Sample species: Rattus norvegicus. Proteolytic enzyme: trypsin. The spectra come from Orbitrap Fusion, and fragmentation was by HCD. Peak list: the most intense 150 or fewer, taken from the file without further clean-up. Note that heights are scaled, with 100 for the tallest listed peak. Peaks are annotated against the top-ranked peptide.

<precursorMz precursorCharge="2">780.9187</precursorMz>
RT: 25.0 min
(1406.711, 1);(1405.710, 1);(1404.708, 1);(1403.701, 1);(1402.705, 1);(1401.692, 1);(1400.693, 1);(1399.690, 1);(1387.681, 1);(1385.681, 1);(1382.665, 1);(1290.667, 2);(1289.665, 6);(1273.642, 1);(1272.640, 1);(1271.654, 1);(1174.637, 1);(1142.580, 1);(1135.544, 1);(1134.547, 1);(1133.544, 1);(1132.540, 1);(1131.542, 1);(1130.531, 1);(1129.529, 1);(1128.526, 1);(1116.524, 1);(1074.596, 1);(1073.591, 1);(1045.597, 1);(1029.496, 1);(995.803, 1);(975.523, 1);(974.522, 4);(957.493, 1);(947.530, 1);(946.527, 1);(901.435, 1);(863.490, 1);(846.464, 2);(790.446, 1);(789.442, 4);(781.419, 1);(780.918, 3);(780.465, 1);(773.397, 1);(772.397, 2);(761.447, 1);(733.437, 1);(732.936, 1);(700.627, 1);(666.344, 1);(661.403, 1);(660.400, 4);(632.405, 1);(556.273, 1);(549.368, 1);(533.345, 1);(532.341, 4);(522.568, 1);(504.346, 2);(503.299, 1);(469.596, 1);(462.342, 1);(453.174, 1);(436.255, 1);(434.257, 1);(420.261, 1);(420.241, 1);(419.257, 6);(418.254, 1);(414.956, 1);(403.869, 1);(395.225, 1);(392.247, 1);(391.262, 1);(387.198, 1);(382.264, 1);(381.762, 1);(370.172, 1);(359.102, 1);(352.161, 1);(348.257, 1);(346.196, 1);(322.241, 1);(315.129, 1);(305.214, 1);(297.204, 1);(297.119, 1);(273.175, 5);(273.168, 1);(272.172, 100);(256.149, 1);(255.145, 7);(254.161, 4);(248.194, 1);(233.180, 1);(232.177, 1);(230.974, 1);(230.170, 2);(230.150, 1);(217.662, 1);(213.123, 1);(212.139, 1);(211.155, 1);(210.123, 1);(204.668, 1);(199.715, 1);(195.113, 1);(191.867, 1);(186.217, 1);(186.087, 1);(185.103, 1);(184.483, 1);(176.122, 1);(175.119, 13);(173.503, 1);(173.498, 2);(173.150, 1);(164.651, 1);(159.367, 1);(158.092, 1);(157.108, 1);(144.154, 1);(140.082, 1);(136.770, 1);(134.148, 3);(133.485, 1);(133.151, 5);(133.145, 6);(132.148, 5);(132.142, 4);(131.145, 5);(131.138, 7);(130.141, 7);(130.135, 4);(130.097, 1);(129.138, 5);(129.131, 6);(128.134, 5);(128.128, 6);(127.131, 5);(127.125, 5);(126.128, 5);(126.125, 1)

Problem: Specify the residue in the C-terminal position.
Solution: Arginine (R).

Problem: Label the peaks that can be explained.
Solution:
y1 +R: 175.119
y2 +P: 272.172
y3 +D: 387.198
y7: 772.397
y8 +E: 901.435
y9 +Q: 1029.496
y10 +L: 1142.580
b1 +[TMTpro]-N: 419.257
b2 +L: 532.341
b3 +Q: 660.400
b4 +E: 789.442
b5 +G: 846.464
b6 +Q: 974.522
b7 +V: 1073.591
b8 +T: 1174.637
b9 +D: 1289.665
y1-H2O: 157.108
y1-NH3: 158.092
y2-H2O: 254.161
y2-NH3: 255.145
y3-NH3: 370.172
b6-NH3: 957.493
b9-H2O: 1271.654
b9-NH3: 1272.640
a1: 391.262
a2: 504.346
a3: 632.405
a4: 761.447
a6: 946.527
a7: 1045.597
precursor 2+: 780.918
internal-GQ: 186.087
internal-QEG-H2O: 297.119
internal-QEG: 315.129
whole tag: 305.214
reporter: 126.125
reporter: 126.128
reporter: 127.125
reporter: 127.131
reporter: 128.128
reporter: 128.134
reporter: 129.131
reporter: 129.138
reporter: 130.135
reporter: 130.141
reporter: 131.138
reporter: 131.145
reporter: 132.142
reporter: 132.148
reporter: 133.145
reporter: 133.151
reporter: 134.148
y1 iso1: 176.122
y2-NH3 iso1: 256.149
y2 iso1: 273.175
b1 iso1: 420.261
b2 iso1: 533.345
b3 iso1: 661.403
y7 iso1: 773.397
precursor 2+ iso1: 781.419
b4 iso1: 790.446
a6 iso1: 947.530
b6 iso1: 975.523
b7 iso1: 1074.596
b9-NH3 iso1: 1273.642
b9 iso1: 1290.667

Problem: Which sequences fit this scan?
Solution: [TMTpro]-NLQEGQVTDPR (confidence 0.99)

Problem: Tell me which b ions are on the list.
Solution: b1, b2, b3, b4, b5, b6, b7, b8 and b9.